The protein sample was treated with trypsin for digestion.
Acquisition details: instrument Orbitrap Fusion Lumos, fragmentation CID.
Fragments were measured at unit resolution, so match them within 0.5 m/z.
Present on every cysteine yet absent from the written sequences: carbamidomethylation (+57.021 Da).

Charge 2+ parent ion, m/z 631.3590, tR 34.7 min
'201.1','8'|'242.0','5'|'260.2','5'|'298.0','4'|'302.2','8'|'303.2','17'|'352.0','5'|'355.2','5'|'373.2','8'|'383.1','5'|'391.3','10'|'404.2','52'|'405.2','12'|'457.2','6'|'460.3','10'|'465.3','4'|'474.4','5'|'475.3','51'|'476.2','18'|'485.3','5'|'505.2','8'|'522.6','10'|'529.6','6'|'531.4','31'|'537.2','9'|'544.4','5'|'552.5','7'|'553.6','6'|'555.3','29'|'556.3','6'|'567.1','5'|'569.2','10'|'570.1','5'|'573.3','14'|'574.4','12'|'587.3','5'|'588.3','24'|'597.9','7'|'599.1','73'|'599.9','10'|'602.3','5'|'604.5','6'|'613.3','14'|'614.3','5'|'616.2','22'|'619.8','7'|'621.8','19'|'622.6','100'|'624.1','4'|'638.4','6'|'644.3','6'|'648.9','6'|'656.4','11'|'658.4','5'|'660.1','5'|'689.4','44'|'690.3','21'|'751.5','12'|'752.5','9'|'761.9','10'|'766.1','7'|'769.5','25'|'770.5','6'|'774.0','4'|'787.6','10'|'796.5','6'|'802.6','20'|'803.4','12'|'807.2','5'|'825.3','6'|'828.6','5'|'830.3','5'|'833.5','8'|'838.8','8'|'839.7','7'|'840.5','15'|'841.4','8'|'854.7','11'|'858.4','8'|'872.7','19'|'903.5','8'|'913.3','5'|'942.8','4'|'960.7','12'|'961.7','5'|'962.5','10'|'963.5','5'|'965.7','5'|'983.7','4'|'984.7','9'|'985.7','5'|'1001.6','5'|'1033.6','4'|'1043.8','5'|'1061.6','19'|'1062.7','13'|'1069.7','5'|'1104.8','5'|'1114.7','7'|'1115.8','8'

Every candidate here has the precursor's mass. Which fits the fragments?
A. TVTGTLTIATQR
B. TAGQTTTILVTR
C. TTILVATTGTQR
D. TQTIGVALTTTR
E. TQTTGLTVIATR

A. Number of matched b and y ions: 16 for A, 3 for B, 5 for C, 2 for D and 5 for E.

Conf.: confident
Peak annotations: 303.2 y2 | 404.2 y3 | 475.3 y4 | 588.3 y5 | 689.4 y6 | 802.6 y7 | 903.5 y8 | 960.7 y9 | 1061.6 y10 | 531.4 y10++ | 201.1 b2 | 302.2 b3 | 460.3 b5 | 573.3 b6 | 787.6 b8 | 858.4 b9 | 555.3 b6-H2O | 656.4 b7-H2O | 769.5 b8-H2O | 840.5 b9-H2O | 622.6 p-H2O++ | 405.2 y3 isotope | 476.2 y4 isotope | 556.3 b6-H2O isotope | 690.3 y6 isotope | 770.5 b8-H2O isotope | 803.4 y7 isotope | 841.4 b9-H2O isotope | 961.7 y9 isotope | 1062.7 y10 isotope